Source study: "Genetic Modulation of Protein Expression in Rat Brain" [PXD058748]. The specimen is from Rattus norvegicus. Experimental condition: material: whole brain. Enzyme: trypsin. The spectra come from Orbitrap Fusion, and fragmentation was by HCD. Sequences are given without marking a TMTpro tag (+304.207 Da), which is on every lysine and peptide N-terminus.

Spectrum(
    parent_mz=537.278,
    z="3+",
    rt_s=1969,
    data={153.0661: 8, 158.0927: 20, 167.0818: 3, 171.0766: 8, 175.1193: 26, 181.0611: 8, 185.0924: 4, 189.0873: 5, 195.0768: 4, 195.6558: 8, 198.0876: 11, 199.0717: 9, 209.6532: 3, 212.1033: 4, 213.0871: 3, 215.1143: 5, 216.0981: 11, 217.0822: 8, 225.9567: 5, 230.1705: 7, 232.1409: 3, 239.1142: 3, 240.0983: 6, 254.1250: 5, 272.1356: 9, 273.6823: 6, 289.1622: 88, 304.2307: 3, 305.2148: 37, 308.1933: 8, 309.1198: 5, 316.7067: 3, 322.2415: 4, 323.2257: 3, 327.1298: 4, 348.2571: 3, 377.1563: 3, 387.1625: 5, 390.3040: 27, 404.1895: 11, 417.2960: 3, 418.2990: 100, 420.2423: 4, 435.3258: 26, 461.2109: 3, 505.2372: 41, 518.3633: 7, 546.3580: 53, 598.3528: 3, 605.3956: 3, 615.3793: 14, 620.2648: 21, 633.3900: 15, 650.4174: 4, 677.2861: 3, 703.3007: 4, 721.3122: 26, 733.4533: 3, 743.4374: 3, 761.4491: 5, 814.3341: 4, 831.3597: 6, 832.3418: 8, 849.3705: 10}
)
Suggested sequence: LQSQQTDTDGGR
Posterior probability: 99%
Explained intensity: 77%
Bond coverage: 11 of 11
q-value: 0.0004
Order taken from the database: none
Fragment assignments: 158.09 -> y1-NH3 | 175.12 -> y1 | 189.09 -> internal TD-CO | 198.09 -> internal QS-H2O | 199.07 -> internal TD-H2O | 215.11 -> y2-NH3 | 216.10 -> internal QS | 217.08 -> internal TD | 232.14 -> y2 | 272.14 -> y3-NH3 | 289.16 -> y3 | 305.21 -> whole tag | 387.16 -> y4-NH3 | 390.30 -> a1 | 404.19 -> y4 | 418.30 -> b1 | 505.24 -> y5 | 518.36 -> a2 | 546.36 -> b2 | 605.40 -> a3 | 615.38 -> b3-H2O | 620.26 -> y6 | 633.39 -> b3 | 703.30 -> y7-H2O | 721.31 -> y7 | 733.45 -> a4 | 743.44 -> b4-H2O | 761.45 -> b4 | 831.36 -> y8-H2O | 832.34 -> y8-NH3 | 849.37 -> y8